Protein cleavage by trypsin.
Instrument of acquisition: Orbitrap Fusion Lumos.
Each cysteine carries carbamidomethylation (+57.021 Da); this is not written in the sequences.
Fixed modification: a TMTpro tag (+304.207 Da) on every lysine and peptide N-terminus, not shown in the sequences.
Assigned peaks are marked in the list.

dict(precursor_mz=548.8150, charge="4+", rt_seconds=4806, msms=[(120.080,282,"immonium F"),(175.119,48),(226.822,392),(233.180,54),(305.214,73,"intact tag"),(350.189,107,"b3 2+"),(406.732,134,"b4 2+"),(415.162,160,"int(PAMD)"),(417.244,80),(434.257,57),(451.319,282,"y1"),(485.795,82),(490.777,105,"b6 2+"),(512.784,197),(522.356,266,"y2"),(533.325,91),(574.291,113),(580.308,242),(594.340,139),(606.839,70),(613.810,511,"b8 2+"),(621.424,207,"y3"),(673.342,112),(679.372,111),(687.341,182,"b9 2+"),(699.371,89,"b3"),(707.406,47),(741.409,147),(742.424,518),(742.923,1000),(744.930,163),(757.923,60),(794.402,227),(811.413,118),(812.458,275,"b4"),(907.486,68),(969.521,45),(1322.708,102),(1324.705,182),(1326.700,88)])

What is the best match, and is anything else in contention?
1. QHELPAMDFVVVAK (0.99)

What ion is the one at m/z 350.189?
You are looking at b3 2+ at m/z 350.189, which corresponds to the first 3 residues (QHE), charge 2+.

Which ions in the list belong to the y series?
y1, y2 and y3.

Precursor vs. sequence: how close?
The theoretical m/z is 548.8153, which gives an error of -0.5 ppm.

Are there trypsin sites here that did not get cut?
No missed sites.